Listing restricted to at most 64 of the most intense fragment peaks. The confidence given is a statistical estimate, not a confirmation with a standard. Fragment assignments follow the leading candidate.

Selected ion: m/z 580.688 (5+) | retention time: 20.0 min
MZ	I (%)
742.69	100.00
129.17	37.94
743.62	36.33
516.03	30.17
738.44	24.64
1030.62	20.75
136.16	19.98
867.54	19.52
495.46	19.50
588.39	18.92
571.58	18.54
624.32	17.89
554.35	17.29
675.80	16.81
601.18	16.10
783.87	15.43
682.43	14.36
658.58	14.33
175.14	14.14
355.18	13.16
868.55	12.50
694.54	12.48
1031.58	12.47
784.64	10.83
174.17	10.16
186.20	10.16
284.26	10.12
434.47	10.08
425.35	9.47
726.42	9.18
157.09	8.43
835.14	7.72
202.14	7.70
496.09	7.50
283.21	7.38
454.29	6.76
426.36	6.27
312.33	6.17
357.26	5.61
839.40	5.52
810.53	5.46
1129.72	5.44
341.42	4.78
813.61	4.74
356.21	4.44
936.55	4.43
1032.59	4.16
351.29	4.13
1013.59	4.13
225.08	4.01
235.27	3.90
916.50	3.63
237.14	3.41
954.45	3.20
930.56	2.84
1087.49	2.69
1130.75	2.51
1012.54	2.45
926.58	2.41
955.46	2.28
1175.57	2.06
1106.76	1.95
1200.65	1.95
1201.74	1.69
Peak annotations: 136.16 (imm Y), 157.09 (y1-H2O or y2^2), 174.17 (a2), 175.14 (y1), 202.14 (b2), 312.33 (y2), 425.35 (y3), 434.47 (y7^2), 495.46 (y13^3), 516.03 (b10^2 or y8^2), 554.35 (y4), 601.18 (y10^2), 624.32 (y17^3 or b19^3), 658.58 (y11^2), 682.43 (y5), 738.44 (y21^3), 742.69 (y13^2), 783.87 (b16-H2O^2 or y22^3), 810.53 (y6), 835.14 (y15^2), 867.54 (y7), 868.55 (y7 M+1), 1030.62 (y8), 1031.58 (y8 M+1), 1129.72 (y9), 1130.75 (y9 M+1), 1200.65 (y10), 1201.74 (y10 M+1)
Candidates:
- NSSYVHGGLDSNGKPADAVYGQKEIHR	99%
PTMs: none; Elemental formula: C124H191N39O42; Bond coverage: 15 of 26; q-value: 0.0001; Protein match: Ras GTPase-activating protein-binding protein 1 (G3BP1, Q13283); Taxon: Homo sapiens; Precursor neutral mass: 2898.404 Da; Residues the ladder does not order: N1-S2, S3-H6, G7-N12, G13-K14, P15-A16

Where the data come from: The sample originates from Homo sapiens. Recorded for this sample: strain: HEK293T; material: cells; extract: GFP-Trap immunoprecipitate, on-bead tryptic digest. Protease: trypsin. Fragmentation by HCD; spectra measured on Orbitrap Fusion. The fragment scans are low resolution (about ±0.5 m/z).